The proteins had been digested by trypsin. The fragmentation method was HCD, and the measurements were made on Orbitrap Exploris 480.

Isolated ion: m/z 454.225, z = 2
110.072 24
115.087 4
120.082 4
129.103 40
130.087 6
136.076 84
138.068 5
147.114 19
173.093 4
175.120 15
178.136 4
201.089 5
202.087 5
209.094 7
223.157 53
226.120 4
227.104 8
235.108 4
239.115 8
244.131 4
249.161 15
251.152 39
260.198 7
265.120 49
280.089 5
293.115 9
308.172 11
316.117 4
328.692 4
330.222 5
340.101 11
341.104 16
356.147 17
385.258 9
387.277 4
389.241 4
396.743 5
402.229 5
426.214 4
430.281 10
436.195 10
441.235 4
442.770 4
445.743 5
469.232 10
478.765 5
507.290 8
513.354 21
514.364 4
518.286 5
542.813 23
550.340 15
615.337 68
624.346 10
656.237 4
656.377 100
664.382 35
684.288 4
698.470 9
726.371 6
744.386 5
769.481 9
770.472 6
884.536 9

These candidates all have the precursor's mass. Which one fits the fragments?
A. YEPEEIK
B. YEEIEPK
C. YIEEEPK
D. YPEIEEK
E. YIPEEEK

A, peptide YEPEEIK. The number of matched b and y ions is 8 for A, 5 for B, 2 for C, 3 for D and 2 for E.

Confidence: 99%
Peak assignments:
- 129.103: y1-H2O
- 130.087: y1-NH3
- 136.076: immonium Y
- 147.114: y1
- 260.198: y2
- 265.120: a2
- 293.115: b2
- 308.172: y5^2+
- 356.147: internal EPE
- 389.241: y3
- 469.232: internal PEEI
- 518.286: y4
- 615.337: y5
- 726.371: y6-H2O
- 744.386: y6